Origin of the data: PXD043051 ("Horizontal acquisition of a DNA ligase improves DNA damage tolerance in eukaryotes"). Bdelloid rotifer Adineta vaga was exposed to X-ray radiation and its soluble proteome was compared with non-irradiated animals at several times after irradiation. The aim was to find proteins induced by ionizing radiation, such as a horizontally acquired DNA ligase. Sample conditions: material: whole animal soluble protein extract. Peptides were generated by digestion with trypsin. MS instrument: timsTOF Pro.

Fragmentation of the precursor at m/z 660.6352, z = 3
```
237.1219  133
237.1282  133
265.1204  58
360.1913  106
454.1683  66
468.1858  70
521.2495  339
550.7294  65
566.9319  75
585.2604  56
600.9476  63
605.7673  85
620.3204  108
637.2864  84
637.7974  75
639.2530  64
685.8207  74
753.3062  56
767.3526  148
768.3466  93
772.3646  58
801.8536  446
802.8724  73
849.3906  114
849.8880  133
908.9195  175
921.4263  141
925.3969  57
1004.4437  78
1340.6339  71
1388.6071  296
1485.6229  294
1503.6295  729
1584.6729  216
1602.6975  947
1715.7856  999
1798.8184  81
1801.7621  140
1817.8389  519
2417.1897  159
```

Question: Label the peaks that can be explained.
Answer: y4 (521.2495) | y5 +V (620.3204) | y7 +DW (921.4263) | y10(2+) +NHT (637.2864) | y11 +D (1388.6071) | y12 +D (1503.6295) | y13 +V (1602.6975) | y13(2+) (801.8536) | y14 +I (1715.7856) | y15(2+) +T (908.9195) | b2 +YT (265.1204) | y12-H2O (1485.6229) | y14-H2O(2+) (849.3906) | y14-NH3(2+) (849.8880) | y15-H2O (1798.8184) | b3-H2O (360.1913) | a2 (237.1219) | int(DNHT) (468.1858)

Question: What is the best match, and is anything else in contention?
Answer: YTIVDDNHTDWVSC(cam)VR 99%

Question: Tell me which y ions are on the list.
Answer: y4, y5, y7, y10, y11, y12, y13, y14 and y15.

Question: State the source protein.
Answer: Small ribosomal subunit protein RACK1 (EDS130_LOCUS588, A0A813XEJ9, Adineta ricciae), residues 147 to 162.

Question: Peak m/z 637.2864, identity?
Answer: m/z 637.2864 = y10(2+); the last 10 residues (NHTDWVSCVR), charge 2+.